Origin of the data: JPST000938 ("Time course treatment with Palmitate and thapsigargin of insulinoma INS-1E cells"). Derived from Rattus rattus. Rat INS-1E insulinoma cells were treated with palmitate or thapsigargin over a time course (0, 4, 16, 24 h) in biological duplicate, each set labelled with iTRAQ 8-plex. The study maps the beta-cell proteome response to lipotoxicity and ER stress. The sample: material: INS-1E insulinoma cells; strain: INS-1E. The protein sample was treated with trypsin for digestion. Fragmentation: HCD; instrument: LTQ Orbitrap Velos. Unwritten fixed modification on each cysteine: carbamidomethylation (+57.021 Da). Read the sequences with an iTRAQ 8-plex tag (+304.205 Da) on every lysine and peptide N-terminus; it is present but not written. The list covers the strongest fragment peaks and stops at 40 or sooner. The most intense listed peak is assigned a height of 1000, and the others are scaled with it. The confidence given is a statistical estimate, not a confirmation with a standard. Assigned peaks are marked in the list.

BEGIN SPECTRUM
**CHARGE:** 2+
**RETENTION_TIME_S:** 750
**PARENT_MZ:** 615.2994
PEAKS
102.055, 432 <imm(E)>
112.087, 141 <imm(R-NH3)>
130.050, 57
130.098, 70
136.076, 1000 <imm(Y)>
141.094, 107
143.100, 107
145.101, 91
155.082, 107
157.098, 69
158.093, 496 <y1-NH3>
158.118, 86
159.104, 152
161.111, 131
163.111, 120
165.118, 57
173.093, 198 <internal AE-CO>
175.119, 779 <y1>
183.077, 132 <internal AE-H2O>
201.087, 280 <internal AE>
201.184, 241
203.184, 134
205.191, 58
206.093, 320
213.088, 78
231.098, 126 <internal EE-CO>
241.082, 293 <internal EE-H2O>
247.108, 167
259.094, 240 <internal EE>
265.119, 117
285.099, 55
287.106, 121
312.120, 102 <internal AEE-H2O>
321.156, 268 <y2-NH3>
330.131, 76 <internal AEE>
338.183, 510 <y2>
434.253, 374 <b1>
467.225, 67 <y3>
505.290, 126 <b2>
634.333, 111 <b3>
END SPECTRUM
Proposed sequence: EAEEEYR
Confidence: confident
PTMs: only the fixed ones
Formula: C45[13C]7H80N13[15N]O20
Error: -2.9 ppm
Cleavages seen: 6 of 6
Protein match: LUC7-like (Luc7l1, G3V9R0)
Observed mass: 1228.584 Da
Residues whose order the peaks leave open: none